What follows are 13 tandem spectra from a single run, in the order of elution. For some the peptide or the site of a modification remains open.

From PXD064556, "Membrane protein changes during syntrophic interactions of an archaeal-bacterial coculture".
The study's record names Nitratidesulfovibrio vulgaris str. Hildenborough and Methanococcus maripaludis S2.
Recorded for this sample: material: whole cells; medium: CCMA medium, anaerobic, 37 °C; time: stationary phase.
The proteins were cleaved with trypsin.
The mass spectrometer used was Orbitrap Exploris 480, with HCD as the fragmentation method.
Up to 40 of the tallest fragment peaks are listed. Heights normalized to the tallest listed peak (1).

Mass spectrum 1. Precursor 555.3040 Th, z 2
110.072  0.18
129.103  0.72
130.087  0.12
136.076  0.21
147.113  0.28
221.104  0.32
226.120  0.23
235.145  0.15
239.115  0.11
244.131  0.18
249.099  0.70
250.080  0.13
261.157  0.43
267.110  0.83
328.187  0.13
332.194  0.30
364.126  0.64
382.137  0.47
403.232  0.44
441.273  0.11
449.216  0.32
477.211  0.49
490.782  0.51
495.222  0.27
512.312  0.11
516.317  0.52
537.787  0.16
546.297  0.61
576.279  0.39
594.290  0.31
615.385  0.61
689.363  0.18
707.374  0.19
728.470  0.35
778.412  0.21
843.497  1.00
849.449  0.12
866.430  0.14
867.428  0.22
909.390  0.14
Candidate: EHDIVLAANK (99%)
Chemical formula: C48H80N14O16 | Protein: ATP synthase F0, B' subunit, putative (DVU_0780, Q72DZ9) | Species: Nitratidesulfovibrio vulgaris | Measured neutral mass: 1108.593 Da
Peak identities:
147.11  y1
261.16  y2
332.19  y3
403.23  y4
516.32  y5
615.39  y6
728.47  y7
843.50  y8
490.78  y9++
267.11  b2
382.14  b3
495.22  b4
594.29  b5
707.37  b6
778.41  b7
849.45  b8
129.10  y1-H2O
130.09  y1-NH3
244.13  y2-NH3
249.10  b2-H2O
364.13  b3-H2O
477.21  b4-H2O
576.28  b5-H2O
689.36  b6-H2O
239.12  a2
546.30  prec-H2O++
328.19  DIV internal
441.27  DIVL internal
110.07  immonium H

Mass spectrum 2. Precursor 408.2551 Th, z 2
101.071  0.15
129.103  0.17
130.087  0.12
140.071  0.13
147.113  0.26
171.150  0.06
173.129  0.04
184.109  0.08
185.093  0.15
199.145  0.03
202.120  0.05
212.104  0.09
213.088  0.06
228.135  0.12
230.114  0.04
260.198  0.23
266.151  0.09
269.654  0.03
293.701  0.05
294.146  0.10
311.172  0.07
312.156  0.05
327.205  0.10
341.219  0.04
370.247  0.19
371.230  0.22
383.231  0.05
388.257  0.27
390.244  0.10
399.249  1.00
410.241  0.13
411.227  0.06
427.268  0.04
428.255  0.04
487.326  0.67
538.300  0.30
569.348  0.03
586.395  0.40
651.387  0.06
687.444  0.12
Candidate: QTVVQIK (99%)
Chemical formula: C36H66N10O11 | Protein: Translation initiation factor IF-3 (infC, Q728R6) | Species: Nitratidesulfovibrio vulgaris | Measured neutral mass: 814.496 Da
Peak identities:
147.11  y1
260.20  y2
388.26  y3
487.33  y4
586.40  y5
293.70  y5++
687.44  y6
230.11  b2
428.26  b4
129.10  y1-H2O
130.09  y1-NH3
370.25  y3-H2O
371.23  y3-NH3
212.10  b2-H2O
213.09  b2-NH3
311.17  b3-H2O
312.16  b3-NH3
410.24  b4-H2O
411.23  b4-NH3
538.30  b5-H2O
651.39  b6-H2O
101.07  a1
202.12  a2
399.25  prec-H2O++
171.15  VV-CO internal
199.15  VV internal
228.14  VQ internal
327.21  VVQ internal
341.22  VQI internal

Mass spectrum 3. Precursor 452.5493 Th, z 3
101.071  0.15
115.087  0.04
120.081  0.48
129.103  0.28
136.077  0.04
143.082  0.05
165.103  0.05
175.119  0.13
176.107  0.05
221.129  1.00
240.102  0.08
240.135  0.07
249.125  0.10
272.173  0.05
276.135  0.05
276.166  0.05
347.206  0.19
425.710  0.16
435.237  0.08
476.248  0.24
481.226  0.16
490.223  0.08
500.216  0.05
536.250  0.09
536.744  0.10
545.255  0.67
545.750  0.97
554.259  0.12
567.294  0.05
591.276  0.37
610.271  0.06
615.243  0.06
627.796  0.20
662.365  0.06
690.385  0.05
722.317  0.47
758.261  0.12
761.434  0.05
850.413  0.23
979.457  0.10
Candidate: TFQEKMDEATR (99%)
Chemical formula: C56H90N16O21S | Protein: DNA-directed RNA polymerase subunit beta' (rpoC, Q727C6) | Species: Nitratidesulfovibrio vulgaris | Measured neutral mass: 1354.626 Da
Peak identities:
175.12  y1
276.17  y2
347.21  y3
476.25  y4
591.28  y5
722.32  y6
850.41  y7
425.71  y7++
979.46  y8
554.26  y9++
627.80  y10++
249.13  b2
165.10  y3-H2O++
481.23  y8-H2O++
545.26  y9-H2O++
545.75  y9-NH3++
221.13  a2
276.14  FQ internal
101.07  immonium Q
120.08  immonium F

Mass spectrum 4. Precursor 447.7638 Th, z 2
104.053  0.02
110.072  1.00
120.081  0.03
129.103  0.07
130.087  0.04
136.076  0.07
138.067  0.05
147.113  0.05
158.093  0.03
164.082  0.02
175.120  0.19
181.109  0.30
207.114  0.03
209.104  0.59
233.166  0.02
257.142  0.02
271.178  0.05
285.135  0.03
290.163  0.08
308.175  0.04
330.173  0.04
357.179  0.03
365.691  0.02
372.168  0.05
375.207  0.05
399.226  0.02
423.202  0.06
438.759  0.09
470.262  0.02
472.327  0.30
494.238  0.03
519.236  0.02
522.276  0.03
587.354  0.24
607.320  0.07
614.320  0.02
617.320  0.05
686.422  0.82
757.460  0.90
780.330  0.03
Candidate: HAVDALLR (99%)
Chemical formula: C39H67N13O11 | Protein: MEMO1 family protein DVU_2897 (DVU_2897, Q727F8) | Species: Nitratidesulfovibrio vulgaris | Measured neutral mass: 893.513 Da
Peak identities:
175.12  y1
472.33  y4
587.35  y5
686.42  y6
757.46  y7
209.10  b2
308.18  b3
423.20  b4
494.24  b5
607.32  b6
158.09  y1-NH3
271.18  y2-NH3
290.16  b3-H2O
181.11  a2
438.76  prec-H2O++
357.18  AVDA internal
399.23  VDAL internal
110.07  immonium H
Probable second peptide in the scan: YAHFPMK (2+, m/z 447.22): y1 147.11, b3 372.17, y3 375.21, b4 519.24, y4 522.28

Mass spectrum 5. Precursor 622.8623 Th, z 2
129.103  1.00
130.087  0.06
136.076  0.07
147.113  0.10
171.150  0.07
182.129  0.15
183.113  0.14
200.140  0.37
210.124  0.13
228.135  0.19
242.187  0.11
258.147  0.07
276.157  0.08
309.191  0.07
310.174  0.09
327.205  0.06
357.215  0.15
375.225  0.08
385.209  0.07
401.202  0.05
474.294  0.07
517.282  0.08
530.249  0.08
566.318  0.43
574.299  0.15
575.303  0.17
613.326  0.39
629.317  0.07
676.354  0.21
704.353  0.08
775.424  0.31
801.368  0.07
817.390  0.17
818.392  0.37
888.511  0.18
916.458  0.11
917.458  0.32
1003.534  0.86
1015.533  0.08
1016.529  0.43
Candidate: IKDIVSDVVEK (99%)
Chemical formula: C55H97N13O19 | Protein: Uncharacterized protein (MMP1498, Q6LX54) | Species: Methanococcus maripaludis | Measured neutral mass: 1243.710 Da
Peak identities:
147.11  y1
276.16  y2
375.23  y3
474.29  y4
676.35  y6
775.42  y7
888.51  y8
1003.53  y9
566.32  y10++
242.19  b2
357.22  b3
129.10  y1-H2O
130.09  y1-NH3
258.15  y2-H2O
401.20  VSDV internal
Probable second peptide in the scan: QVVVNEGPSWK (2+, m/z 621.83): b2 228.14, b3 327.21, y4 517.28, y5 574.30, y7 817.39, y8 916.46

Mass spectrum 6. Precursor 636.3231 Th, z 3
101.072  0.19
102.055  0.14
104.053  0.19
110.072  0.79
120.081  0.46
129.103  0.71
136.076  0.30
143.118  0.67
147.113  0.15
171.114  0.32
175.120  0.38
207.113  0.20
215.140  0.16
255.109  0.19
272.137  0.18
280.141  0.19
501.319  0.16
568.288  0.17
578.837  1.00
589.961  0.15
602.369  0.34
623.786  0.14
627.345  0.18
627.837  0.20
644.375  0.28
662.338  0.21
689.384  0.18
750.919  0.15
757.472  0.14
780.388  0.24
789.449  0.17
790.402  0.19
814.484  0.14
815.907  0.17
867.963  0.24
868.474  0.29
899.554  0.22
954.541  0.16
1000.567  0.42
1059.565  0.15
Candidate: FGHQEVDAEHLADALVR (60%); or other (40%)
Measured neutral mass: 1905.947 Da
Peak identities:
175.12  y1
644.38  y6
757.47  y7
568.29  y15+++
627.35  y6-NH3
623.79  b11-NH3++
101.07  immonium Q
102.06  immonium E
110.07  immonium H
120.08  immonium F

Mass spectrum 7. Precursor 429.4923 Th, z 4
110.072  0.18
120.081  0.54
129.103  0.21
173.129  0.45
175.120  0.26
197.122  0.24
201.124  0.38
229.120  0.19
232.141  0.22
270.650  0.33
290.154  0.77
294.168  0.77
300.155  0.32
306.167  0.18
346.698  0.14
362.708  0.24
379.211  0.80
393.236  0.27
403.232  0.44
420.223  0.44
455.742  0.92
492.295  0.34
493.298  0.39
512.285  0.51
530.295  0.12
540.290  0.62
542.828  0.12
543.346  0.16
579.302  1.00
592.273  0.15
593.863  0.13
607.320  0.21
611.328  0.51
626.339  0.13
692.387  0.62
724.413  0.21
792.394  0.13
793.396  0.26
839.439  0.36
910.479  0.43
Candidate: RHVADLLADLAHVER (99%)
Chemical formula: C74H123N25O22 | Protein: Sensory box protein (DVU_2590, Q728L3) | Species: Nitratidesulfovibrio vulgaris | Measured neutral mass: 1713.940 Da
Peak identities:
175.12  y1
403.23  y3
540.29  y4
270.65  y4++
611.33  y5
306.17  y5++
724.41  y6
362.71  y6++
839.44  y7
420.22  y7++
910.48  y8
455.74  y8++
512.29  y9++
626.34  y11++
294.17  b2
393.24  b3
197.12  b3++
579.30  b5
290.15  b5++
692.39  b6
346.70  b6++
229.12  DL internal
300.16  ADL internal
110.07  immonium H
Probable second peptide in the scan: SLKSNFDIFGR (3+, m/z 428.57): b2 201.12, y2 232.14, y3 379.21, y4 492.30, b5 530.30, y5 607.32, b7 792.39

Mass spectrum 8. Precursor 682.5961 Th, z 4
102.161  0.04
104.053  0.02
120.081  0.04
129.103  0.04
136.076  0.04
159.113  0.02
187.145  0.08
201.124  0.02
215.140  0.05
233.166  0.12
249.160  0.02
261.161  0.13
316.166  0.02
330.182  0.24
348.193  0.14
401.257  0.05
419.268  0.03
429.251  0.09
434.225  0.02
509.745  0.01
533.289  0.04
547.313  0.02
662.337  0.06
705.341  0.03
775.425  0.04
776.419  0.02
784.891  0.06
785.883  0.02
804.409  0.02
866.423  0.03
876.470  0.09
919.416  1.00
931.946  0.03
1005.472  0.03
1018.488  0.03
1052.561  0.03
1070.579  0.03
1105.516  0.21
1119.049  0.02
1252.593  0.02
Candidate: TLLYGGIFMYPMDYRHPDKPQGK (90%)
Chemical formula: C126H187N31O33S2 | Protein: Fructose-1,6-bisphosphatase class 1 (fbp, Q72AZ9) | Species: Nitratidesulfovibrio vulgaris | Measured neutral mass: 2726.355 Da
Peak identities:
429.25  y4
784.89  y13++
866.42  y14++
931.95  y15++
1005.47  y16++
1119.05  y19++
215.14  b2
129.10  y1-H2O
662.34  y11-NH3++
187.15  a2
104.05  immonium M
120.08  immonium F
136.08  immonium Y

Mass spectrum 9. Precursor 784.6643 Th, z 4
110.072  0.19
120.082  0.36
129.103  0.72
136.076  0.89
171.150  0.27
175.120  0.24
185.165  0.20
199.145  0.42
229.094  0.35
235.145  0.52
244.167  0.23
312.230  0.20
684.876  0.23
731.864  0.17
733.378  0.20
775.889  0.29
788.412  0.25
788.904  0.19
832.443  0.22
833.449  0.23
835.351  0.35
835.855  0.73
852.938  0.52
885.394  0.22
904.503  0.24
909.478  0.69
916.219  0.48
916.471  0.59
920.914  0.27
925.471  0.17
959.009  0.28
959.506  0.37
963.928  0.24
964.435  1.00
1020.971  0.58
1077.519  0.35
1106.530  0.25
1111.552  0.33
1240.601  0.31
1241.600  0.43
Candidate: MIKLETSMGDIVIELDDEKAPKTAANFR (90%)
Chemical formula: C136H227N35O45S2 | Protein: Peptidyl-prolyl cis-trans isomerase (ppiB-2, Q72AW7) | Species: Nitratidesulfovibrio vulgaris | Measured neutral mass: 3134.628 Da
Peak identities:
175.12  y1
904.50  y8
731.86  y13++
788.41  y14++
852.94  y15++
909.48  y16++
959.01  y17++
1106.53  b10
235.15  b4-NH3++
916.47  b8-H2O
120.08  immonium F
959.51  y17++ isotope

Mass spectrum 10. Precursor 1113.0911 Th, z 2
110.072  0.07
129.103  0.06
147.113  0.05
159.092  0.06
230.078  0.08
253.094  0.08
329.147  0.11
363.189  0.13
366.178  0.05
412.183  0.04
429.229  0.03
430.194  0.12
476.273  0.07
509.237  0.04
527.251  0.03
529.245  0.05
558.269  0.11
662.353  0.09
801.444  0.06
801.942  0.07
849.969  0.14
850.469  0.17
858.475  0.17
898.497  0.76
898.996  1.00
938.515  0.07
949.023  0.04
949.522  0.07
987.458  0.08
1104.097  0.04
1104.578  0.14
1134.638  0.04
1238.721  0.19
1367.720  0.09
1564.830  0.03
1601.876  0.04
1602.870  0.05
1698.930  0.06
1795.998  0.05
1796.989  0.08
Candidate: NDVTPPPHEPGLLPVWLSEK (99%)
Chemical formula: C103H157N25O30 | Protein: Iron-sulfur cluster carrier protein (DVU_2109, Q72A88) | Species: Nitratidesulfovibrio vulgaris | Measured neutral mass: 2224.168 Da
Peak identities:
147.11  y1
363.19  y3
476.27  y4
662.35  y5
858.48  y7
1238.72  y11
1601.88  y14
801.44  y14++
1698.93  y15
849.97  y15++
1796.00  y16
898.50  y16++
949.02  y17++
230.08  b2
329.15  b3
430.19  b4
527.25  b5
987.46  b9
129.10  y1-H2O
412.18  b4-H2O
509.24  b5-H2O
1104.58  prec-NH3++
429.23  PPPH internal
558.27  PPPHE internal
110.07  immonium H
159.09  immonium W
801.94  y14++ isotope
850.47  y15++ isotope
899.00  y16++ isotope
949.52  y17++ isotope
1602.87  y14 isotope
1796.99  y16 isotope

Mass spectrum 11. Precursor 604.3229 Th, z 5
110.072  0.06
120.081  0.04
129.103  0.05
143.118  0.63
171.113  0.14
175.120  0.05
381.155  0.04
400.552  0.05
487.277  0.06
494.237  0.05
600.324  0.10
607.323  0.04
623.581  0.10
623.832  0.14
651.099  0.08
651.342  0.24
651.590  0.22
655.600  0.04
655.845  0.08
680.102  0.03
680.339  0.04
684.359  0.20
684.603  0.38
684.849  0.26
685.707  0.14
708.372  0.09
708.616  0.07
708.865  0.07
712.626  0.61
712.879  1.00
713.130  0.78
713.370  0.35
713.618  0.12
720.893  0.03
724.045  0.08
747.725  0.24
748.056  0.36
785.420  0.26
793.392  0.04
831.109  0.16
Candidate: GLLDQHLADLSREEGLAPETIRDAIER (90%)
Chemical formula: C128H213N39O45 | Protein: Phosphomethylpyrimidine synthase (thiC, Q72C73) | Species: Nitratidesulfovibrio vulgaris | Measured neutral mass: 3016.578 Da
Peak identities:
175.12  y1
487.28  y8++
600.32  y10++
400.55  y10+++
720.89  y13++
785.42  y14++
685.71  y18+++
724.05  y19+++
747.73  y20+++
831.11  y22+++
171.11  b2
143.12  a2
381.16  DQH internal
494.24  LDQH internal
110.07  immonium H
748.06  y20+++ isotope

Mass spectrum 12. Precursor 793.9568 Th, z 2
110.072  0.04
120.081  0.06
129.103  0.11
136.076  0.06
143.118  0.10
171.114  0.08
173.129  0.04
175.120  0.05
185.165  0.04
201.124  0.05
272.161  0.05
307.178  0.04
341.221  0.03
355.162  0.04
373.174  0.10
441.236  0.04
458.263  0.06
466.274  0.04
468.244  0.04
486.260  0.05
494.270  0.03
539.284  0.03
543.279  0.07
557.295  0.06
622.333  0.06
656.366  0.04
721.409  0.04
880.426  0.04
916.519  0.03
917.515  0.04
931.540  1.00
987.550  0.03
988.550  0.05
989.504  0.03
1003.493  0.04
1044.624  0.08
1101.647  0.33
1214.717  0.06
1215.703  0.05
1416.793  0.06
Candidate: AVSDLGLPLVQYGVR (99%)
Chemical formula: C72H119N19O21 | Protein: Agmatinase, putative (DVU_0421, Q72EZ7) | Species: Nitratidesulfovibrio vulgaris | Measured neutral mass: 1585.899 Da
Peak identities:
175.12  y1
494.27  y4
622.33  y5
721.41  y6
931.54  y8
466.27  y8++
1044.62  y9
1101.65  y10
1416.79  y13
171.11  b2
373.17  b4
486.26  b5
543.28  b6
656.37  b7
355.16  b4-H2O
468.24  b5-H2O
143.12  a2
458.26  a5
341.22  LVQ internal
136.08  immonium Y

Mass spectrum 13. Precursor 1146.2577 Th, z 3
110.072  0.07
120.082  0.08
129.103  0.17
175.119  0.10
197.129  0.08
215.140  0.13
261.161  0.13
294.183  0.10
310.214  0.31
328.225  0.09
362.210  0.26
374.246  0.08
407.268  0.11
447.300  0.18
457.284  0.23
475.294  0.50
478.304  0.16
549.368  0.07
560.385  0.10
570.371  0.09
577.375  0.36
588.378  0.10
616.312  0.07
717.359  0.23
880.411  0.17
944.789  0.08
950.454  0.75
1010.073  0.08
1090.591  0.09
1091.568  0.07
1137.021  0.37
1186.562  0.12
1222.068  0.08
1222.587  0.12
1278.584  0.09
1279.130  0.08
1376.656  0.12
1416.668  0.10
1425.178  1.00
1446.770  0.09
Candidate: ITLFLPPVLAVPEGETPPHANGPAGEDTPGETGR (90%)
Chemical formula: C153H238N40O50 | Protein: histidine kinase (DVU_3152, Q726F6) | Species: Nitratidesulfovibrio vulgaris | Measured neutral mass: 3435.751 Da
Peak identities:
175.12  y1
616.31  y6
717.36  y7
880.41  y18++
1137.02  y23++
1186.56  y24++
1222.07  y25++
1278.58  y26++
1376.66  y28++
1425.18  y29++
215.14  b2
328.23  b3
475.29  b4
588.38  b5
1416.67  y29-NH3++
197.13  b2-H2O
310.21  b3-H2O
457.28  b4-H2O
570.37  b5-H2O
447.30  a4
560.39  a5
261.16  LF internal
294.18  PPV internal
362.21  TLF internal
374.25  LFL internal
407.27  LPPV internal
478.30  PPVLA internal
577.38  PPVLAV internal
110.07  immonium H
120.08  immonium F